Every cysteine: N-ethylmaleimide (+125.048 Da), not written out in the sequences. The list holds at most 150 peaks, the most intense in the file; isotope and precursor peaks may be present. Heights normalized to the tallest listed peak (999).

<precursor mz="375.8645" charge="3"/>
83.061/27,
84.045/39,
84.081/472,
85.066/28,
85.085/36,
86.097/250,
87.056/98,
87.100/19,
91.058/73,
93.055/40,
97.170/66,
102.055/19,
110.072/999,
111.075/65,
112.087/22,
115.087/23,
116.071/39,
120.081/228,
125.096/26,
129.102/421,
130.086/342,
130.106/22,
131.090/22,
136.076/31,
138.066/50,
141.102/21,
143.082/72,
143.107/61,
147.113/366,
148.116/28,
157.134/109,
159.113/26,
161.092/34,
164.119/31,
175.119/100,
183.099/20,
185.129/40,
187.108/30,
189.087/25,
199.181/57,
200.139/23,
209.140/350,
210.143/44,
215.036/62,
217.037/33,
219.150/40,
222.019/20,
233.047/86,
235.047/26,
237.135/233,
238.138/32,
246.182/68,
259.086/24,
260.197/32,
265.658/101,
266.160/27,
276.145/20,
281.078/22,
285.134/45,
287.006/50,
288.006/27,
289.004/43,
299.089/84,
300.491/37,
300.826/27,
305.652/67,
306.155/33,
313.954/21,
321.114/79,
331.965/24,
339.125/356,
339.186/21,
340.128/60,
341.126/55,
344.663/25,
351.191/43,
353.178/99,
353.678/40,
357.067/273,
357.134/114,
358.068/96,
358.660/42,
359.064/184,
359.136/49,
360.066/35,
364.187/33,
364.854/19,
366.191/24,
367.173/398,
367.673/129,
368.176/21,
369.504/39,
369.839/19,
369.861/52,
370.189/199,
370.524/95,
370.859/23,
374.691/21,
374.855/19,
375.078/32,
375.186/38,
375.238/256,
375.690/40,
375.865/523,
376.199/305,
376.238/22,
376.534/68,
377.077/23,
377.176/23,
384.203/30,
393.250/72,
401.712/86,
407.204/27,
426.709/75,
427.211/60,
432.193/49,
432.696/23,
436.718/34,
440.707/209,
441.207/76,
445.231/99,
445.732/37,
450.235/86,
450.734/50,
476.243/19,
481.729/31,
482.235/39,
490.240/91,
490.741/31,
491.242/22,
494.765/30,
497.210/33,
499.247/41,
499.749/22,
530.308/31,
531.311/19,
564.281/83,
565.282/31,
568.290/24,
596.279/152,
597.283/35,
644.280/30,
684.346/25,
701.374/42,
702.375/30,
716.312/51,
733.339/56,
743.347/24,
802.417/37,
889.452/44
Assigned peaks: imm(K-NH3) = 84.081 | imm(K-NH3)+i = 85.085 | imm(N) = 87.056 | imm(H) = 110.072 | imm(H)+i = 111.075 | imm(F) = 120.081 | y1-H2O = 129.102 | y1-NH3 = 130.086 | y1-H2O+i = 130.106 | y1-NH3+i = 131.090 | y1 = 147.113 | y1+i = 148.116 | int VS-CO = 159.113 | int ST-CO = 161.092 | int VS = 187.108 | int ST = 189.087 | a2 = 209.140 | a2+i = 210.143 | b2 = 237.135 | b2+i = 238.138 | y2 = 246.182 | y4^2 = 265.658 | y4^2+i = 266.160 | int HF = 285.134 | y6^2 = 351.191 | b7-NH3^2 = 358.660 | b7^2 = 367.173 | b7^2+i = 367.673 | b7^2+2i = 368.176 | prec-H2O^3 = 369.861 | prec-NH3^3 = 370.189 | prec-NH3^3+i = 370.524 | prec-NH3^3+2i = 370.859 | y3-H2O = 375.238 | prec^3 = 375.865 | prec^3+i = 376.199 | prec^3+2i = 376.534 | int HFV = 384.203 | y3 = 393.250 | y7^2 = 401.712 | b4-H2O = 407.204 | b8-NH3^2 = 432.193 | b8-NH3^2+i = 432.696 | y8-NH3^2 = 436.718 | b8^2 = 440.707 | b8^2+i = 441.207 | y8^2 = 445.231 | y8^2+i = 445.732 | b9-NH3^2 = 481.729 | b5 = 482.235 | b9^2 = 490.240 | b9^2+i = 490.741 | b9^2+2i = 491.242 | y9^2 = 494.765 | y4 = 530.308 | y4+i = 531.311 | b6 = 596.279 | b6+i = 597.283 | y6-NH3 = 684.346 | y6 = 701.374 | y6+i = 702.375 | b7-NH3 = 716.312 | b7 = 733.339 | y7 = 802.417 | y8 = 889.452
Putative IDs:
  HVSTGNHFVK (very strong, 99%)
Mods: none
Molecular formula: C50H76N16O14
Calculated monoisotopic mass: 1124.5727 Da
Precursor error: -0.9 ppm
Backbone bonds with an ion: 9 of 9
Protein's organism: Drosophila melanogaster
Measured neutral mass: 1124.572 Da

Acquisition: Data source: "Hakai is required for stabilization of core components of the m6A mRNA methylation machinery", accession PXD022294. The analysed material came from Drosophila melanogaster. The proteins had been digested by trypsin. Acquisition details: instrument Q Exactive Plus, fragmentation HCD.